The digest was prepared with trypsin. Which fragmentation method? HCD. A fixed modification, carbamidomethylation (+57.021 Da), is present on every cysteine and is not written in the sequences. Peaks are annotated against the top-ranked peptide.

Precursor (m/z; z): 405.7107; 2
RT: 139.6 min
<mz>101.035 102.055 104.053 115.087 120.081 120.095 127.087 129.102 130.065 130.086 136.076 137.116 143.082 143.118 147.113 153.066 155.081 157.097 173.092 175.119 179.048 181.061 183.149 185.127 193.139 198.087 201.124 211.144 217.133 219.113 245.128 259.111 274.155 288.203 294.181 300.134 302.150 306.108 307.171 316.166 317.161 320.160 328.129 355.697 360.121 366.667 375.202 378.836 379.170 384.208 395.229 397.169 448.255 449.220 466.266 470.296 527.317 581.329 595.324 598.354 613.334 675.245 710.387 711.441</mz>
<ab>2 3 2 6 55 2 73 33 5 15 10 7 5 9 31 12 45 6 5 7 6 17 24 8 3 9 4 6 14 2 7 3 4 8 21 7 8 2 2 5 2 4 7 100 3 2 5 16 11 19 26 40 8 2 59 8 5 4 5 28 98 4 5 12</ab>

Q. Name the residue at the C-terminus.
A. That is lysine (K).

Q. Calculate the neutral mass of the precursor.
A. Result 809.407 Da; calc: (m/z − 1.00728) × 2.

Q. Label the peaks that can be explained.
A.
101.04	b1
120.08	imm F
129.10	y1-H2O
130.09	y1-NH3
147.11	y1
155.08	int(AT-H2O)
173.09	int(AT)
198.09	b2
217.13	int(PF-CO)
219.11	int(FA)
245.13	int(PF)
294.18	y2
302.15	int(FAT-H2O)
307.17	y5²⁺
316.17	int(PFA)
317.16	a3
320.16	int(FAT)
355.70	y6²⁺
395.23	y3
448.26	y4-H2O
466.27	y4
595.32	y5-H2O
613.33	y5
710.39	y6

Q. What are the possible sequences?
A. (+43.01)-GPFATFK
Certainty: confident

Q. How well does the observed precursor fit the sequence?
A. Expected m/z 405.7109; deviation -0.4 ppm.

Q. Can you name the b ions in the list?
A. b1 and b2.

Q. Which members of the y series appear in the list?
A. y1, y2, y3, y4, y5 and y6.